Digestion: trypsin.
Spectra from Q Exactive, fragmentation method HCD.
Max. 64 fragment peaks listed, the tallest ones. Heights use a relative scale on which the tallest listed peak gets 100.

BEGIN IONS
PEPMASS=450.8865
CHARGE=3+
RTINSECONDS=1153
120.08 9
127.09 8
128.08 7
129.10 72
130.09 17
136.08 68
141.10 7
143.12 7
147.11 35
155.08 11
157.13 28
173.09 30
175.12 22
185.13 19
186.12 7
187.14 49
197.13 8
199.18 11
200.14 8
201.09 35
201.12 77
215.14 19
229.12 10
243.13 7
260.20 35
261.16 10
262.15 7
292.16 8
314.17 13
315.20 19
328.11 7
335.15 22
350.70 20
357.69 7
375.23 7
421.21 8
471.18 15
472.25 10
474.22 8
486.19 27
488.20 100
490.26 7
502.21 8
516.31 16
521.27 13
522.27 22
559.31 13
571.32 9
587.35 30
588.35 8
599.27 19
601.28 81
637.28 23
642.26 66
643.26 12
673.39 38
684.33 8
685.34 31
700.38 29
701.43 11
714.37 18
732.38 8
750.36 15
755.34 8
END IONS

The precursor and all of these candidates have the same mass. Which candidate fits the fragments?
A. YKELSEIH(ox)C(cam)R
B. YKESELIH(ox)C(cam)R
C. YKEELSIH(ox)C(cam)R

Answer: B

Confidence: 0.90
Assignments: y3 488.20, y4 601.28, imm Y 136.08, b5 637.28, y2 335.15, y1 175.12, y5 714.37, y3-NH3 471.18, b6 750.36, b2 292.16, internal KESE 474.22, b3 421.21, y5++ 357.69